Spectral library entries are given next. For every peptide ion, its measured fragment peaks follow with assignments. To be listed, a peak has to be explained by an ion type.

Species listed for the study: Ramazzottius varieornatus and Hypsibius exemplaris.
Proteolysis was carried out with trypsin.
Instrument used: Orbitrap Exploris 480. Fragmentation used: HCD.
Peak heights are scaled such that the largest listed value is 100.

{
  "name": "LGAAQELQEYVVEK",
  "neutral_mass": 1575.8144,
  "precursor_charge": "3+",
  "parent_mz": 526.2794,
  "peakList": [[171.113,47,"b2"],[242.150,40,"b3"],[258.144,50,"y2-H2O"],[276.156,33,"y2"],[329.146,25,"int. AQE"],[375.224,69,"y3"],[441.252,24,"b5"],[474.294,39,"y4"],[570.288,66,"b6"],[637.352,52,"y5"],[748.380,27,"y6-H2O"],[766.400,100,"y6"],[894.466,29,"y7"]]
}
Match probability: 99%

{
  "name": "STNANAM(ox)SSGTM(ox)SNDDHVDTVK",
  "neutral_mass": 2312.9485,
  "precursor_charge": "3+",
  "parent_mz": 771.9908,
  "peakList": [[161.091,47,"a2"],[171.076,45,"b2-H2O"],[186.088,58,"int. NA"],[189.086,36,"b2"],[219.079,26,"int. AM(ox)"],[285.118,47,"b3-H2O"],[303.132,70,"b3"],[347.226,31,"y3"],[371.166,28,"int. NANA"],[374.171,48,"b4"],[462.257,38,"y4"],[698.383,30,"y6"],[717.809,46,"y13++"],[761.326,48,"y14++"],[804.841,100,"y15++"],[869.362,43,"y16-H2O++"],[878.368,50,"y16++"],[913.877,52,"y17++"],[970.912,58,"y18++"],[1129.512,69,"y10"],[1434.621,33,"y13"]]
}
Match probability: 99%

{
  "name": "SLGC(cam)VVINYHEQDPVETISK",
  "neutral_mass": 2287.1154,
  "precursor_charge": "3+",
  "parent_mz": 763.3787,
  "peakList": [[173.129,100,"a2"],[201.124,30,"b2"],[218.059,16,"int. GC(cam)"],[234.145,19,"y2"],[258.144,9,"b3"],[317.128,13,"int. GC(cam)V"],[416.197,9,"int. GC(cam)VV"],[448.277,14,"y4"],[641.823,10,"y11++"],[676.378,7,"y6"],[773.441,23,"y7"],[780.377,20,"y13++"],[836.915,16,"y14++"],[877.432,7,"y15-H2O++"],[886.447,33,"y15++"],[935.986,16,"y16++"],[1044.506,31,"y18++"],[1145.564,11,"y10"],[1282.637,17,"y11"],[1559.724,8,"y13"]]
}
Match probability: 99%

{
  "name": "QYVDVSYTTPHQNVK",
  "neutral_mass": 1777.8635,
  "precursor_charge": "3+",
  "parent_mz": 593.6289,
  "peakList": [[187.108,32,"int. VS"],[215.103,29,"int. VD"],[223.108,23,"int. SY-CO"],[251.102,10,"int. SY"],[264.134,29,"a2"],[274.119,11,"b2-H2O"],[284.124,9,"int. DVS-H2O"],[292.129,12,"b2"],[302.136,9,"int. DVS"],[313.176,7,"y5++"],[361.701,35,"y6++"],[373.188,8,"b3-H2O"],[374.171,10,"b3-NH3"],[462.749,9,"y8++"],[471.260,7,"y4-NH3"],[489.203,15,"b4-NH3"],[544.281,13,"y9++"],[576.289,13,"int. PHQNV"],[587.282,9,"b5-H2O"],[587.626,7,"p-H2O+++"],[587.798,22,"y10++"],[587.961,10,"p-NH3+++"],[625.343,18,"y5"],[674.316,18,"b6-H2O"],[694.849,8,"y12++"],[722.395,100,"y6"],[823.444,28,"y7"],[924.489,42,"y8"],[1087.558,15,"y9"],[1174.583,21,"y10"]]
}
Match probability: 99%

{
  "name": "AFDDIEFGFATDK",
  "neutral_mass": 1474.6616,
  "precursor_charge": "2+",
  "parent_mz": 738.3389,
  "peakList": [[191.119,100,"a2"],[219.113,40,"b2"],[363.189,24,"y3"],[378.133,34,"int. FDD"],[449.165,34,"b4"],[638.316,35,"y6"],[785.385,55,"y7"],[914.426,59,"y8"],[1257.568,42,"y11"]]
}
Match probability: 99%